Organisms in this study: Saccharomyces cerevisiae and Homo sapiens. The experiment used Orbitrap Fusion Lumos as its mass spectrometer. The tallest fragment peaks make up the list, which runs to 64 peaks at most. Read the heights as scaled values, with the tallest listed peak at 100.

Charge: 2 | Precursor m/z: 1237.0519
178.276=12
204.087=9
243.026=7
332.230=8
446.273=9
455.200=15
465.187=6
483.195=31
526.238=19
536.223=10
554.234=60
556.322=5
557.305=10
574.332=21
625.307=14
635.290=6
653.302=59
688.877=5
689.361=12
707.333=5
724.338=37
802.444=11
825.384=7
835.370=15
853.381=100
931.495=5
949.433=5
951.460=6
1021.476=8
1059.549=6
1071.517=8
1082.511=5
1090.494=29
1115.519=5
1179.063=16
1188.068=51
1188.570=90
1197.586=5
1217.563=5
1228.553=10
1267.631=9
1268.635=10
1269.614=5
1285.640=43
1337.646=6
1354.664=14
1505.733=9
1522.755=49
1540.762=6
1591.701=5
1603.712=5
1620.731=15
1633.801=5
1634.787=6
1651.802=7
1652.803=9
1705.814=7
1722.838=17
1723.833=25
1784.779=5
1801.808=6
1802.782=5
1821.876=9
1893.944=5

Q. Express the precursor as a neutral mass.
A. In daltons, 2472.089, from (m/z − 1.00728) × 2.

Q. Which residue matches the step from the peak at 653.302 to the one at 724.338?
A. That is a gap of 71.036, so it matches alanine (A) (residue mass 71.037).

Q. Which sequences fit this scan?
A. SGGSGHAVAEPAS[+79.9663]PEQELDQNKGK (0.99)

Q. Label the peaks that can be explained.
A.
332.23 y_3 +KGK
446.27 y_4 +N
574.33 y_5 +Q
689.36 y_6 +D
802.44 y_7 +L
931.50 y_8 +E
1059.55 y_9 +Q
1285.64 y_11 +PE
1620.73 y_14 +PAS[+79.9663]
483.20 b_6
554.23 b_7 +A
653.30 b_8 +V
724.34 b_9 +A
853.38 b_10 +E
1021.48 b_12 +PA
557.31 y_5-NH3
1267.63 y_11-H2O
1354.66 y_12-H3PO4
1522.76 y_14-H3PO4
1603.71 y_14-NH3
1651.80 y_15-H3PO4
1722.84 y_16-H3PO4
465.19 b_6-H2O
536.22 b_7-H2O
635.29 b_8-H2O
835.37 b_10-H2O
1090.49 b_13-H3PO4
1801.81 b_19-H3PO4
455.20 a_6
526.24 a_7
625.31 a_8
825.38 a_10
1188.07 parent-H3PO4++
1228.55 parent-NH3++
1188.57 parent-H3PO4++ M+1
1268.64 y_11-H2O M+1
1652.80 y_15-H3PO4 M+1
1723.83 y_16-H3PO4 M+1
1802.78 b_19-H3PO4 M+1